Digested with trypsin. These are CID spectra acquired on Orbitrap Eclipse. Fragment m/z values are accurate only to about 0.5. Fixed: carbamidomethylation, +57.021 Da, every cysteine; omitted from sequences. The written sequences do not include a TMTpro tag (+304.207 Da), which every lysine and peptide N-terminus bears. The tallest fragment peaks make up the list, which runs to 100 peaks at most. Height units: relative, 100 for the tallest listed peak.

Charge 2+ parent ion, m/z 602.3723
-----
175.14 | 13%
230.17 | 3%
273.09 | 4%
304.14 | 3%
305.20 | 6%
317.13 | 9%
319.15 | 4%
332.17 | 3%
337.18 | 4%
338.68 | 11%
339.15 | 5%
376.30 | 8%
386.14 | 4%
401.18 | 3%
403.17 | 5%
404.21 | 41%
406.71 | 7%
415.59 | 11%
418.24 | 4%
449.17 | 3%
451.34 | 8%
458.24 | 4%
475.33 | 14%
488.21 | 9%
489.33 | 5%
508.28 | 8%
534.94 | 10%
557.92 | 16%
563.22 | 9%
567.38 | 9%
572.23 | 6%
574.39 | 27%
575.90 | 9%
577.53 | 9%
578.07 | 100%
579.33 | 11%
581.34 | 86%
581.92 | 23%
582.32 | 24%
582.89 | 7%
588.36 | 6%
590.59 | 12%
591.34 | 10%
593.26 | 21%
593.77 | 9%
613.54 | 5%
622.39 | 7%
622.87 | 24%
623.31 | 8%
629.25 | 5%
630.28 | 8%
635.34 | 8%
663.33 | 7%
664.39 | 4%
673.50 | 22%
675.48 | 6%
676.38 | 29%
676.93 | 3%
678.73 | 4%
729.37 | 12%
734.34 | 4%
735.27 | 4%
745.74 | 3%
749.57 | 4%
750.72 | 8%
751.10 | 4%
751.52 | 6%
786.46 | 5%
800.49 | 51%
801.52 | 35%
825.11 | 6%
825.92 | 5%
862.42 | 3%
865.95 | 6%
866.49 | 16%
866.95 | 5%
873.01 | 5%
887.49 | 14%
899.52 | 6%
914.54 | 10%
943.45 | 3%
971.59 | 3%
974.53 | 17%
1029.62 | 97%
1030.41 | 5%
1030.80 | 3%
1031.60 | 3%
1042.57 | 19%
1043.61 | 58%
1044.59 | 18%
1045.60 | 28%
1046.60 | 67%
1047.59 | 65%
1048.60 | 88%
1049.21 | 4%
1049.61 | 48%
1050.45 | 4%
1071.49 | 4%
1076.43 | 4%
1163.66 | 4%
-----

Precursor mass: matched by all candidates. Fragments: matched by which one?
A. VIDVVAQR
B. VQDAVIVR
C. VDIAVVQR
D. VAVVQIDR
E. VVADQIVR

Result: D, VAVVQIDR. Ion types: b and y; matched: 6 for A, 6 for B, 6 for C, 13 for D and 7 for E.

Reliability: 0.99
Peak annotations: 175.14: y1; 273.09: y2-NH3; 376.30: a1; 403.17: y3; 404.21: b1; 475.33: b2; 574.39: b3; 593.26: precursor-H2O(2+); 630.28: y5; 673.50: b4; 729.37: y6; 800.49: y7; 914.54: b6; 1029.62: b7